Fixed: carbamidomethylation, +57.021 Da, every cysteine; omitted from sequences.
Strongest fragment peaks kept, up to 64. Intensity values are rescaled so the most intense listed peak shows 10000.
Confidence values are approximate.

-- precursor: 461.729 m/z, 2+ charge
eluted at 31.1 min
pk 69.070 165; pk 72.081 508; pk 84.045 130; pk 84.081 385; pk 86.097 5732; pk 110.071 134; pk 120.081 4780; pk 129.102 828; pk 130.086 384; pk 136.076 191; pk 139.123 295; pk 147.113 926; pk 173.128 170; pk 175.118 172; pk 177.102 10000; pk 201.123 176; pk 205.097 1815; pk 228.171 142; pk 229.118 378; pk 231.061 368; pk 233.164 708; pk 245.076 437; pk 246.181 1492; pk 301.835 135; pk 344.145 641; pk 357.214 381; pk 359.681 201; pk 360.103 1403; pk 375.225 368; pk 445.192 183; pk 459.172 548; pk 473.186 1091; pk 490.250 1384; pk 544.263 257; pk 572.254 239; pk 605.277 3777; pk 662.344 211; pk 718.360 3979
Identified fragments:
- imm V, 72.081
- imm E-18, 84.045
- imm K-17, 84.081
- imm L/I, 86.097
- imm F, 120.081
- y1-18, 129.102
- y1-17, 130.086
- y1, 147.113
- a2, 177.102
- int(ID-28), 201.123
- b2, 205.097
- y2-18, 228.171
- int(ID), 229.118
- int(DD), 231.061
- int(DE), 245.076
- y2, 246.181
- int(IDD), 344.145
- y3-18, 357.214
- y6^2+, 359.681
- int(DDE), 360.103
- y3, 375.225
- int(DDEV), 459.172
- int(IDDE), 473.186
- y4, 490.250
- y5, 605.277
- y6, 718.360
Best candidate: GFIDDEVK (99%)
Molecular formula: C41H63N9O15
Matched intensity: 94%
Protein: Adenylate kinase (ADK1, A0A8S9A1C4)
Location: 2-9
Species: Sordaria macrospora
Order taken from the database: G1-F2

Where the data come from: This sample is of Sordaria macrospora origin. Conditions of this sample: strain: R19027 (wild type); genotype: wild type; genome: PRJNA391581; material: mycelium; time: 7 days; medium: BMM liquid medium; method: trypsin digestion, pH 8. Proteolytic enzyme: trypsin.